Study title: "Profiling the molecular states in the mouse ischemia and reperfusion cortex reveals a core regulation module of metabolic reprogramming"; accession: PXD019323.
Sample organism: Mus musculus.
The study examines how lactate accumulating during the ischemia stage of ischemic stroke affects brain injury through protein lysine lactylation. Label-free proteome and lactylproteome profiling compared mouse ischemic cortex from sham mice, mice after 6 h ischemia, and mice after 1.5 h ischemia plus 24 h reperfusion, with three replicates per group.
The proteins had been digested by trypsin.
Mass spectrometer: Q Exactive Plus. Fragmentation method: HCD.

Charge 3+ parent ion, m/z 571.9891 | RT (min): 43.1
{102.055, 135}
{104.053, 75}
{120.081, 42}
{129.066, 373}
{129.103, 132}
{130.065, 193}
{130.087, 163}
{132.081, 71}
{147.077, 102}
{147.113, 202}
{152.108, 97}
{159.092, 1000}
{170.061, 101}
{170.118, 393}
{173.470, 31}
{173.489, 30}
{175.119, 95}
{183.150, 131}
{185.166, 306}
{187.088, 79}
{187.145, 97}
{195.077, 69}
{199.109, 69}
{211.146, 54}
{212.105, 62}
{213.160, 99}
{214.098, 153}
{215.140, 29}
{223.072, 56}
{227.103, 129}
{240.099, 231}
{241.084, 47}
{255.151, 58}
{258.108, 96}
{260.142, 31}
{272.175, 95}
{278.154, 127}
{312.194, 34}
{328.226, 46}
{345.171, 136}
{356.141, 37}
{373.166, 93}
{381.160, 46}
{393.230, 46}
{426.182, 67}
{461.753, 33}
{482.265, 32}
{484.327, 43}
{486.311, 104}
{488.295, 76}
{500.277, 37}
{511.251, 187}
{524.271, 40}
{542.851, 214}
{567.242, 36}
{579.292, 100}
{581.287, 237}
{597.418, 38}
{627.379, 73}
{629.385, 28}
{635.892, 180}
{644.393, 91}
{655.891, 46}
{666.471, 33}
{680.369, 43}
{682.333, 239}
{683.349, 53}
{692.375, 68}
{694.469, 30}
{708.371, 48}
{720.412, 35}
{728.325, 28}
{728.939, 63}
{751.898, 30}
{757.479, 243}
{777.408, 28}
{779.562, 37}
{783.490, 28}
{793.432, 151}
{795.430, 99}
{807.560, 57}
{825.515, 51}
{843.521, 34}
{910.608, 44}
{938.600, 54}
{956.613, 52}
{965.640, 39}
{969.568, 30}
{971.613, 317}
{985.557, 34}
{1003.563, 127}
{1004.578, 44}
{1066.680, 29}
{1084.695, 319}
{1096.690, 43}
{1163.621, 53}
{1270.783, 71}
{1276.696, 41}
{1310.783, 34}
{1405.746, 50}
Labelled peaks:
- immonium W, 159.092
- y8, 1084.695
- y7, 971.613
- y6, 757.479
- b2-H2O, 240.099
- y8(2+), 542.851
- y1, 147.113
- y9(2+), 635.892
- y1-NH3, 130.087
- a1, 102.055
- y1-H2O, 129.103
- y2, 278.154
- y7(2+), 486.311
- b2, 258.108
- y5, 644.393
- y4, 488.295
- immonium M, 104.053
- y9-NH3(2+), 627.379
- y9, 1270.783
- b3-H2O, 426.182
- y10(2+), 728.939
- b2-NH3, 241.084
- internal K[hydroxyisobutyryl]LR, 484.327
- y10-NH3(2+), 720.412
- y2-H2O, 260.142
Candidates:
1. EQWWLK[hydroxyisobutyryl]LRPIMK | fairly high, 90%
PTMs: hydroxyisobutyrylation on K6
Share of listed intensity explained: 41%
Bond coverage: 9 of 11
Protein's organism: Mus musculus
Neutral mass: 1712.945 Da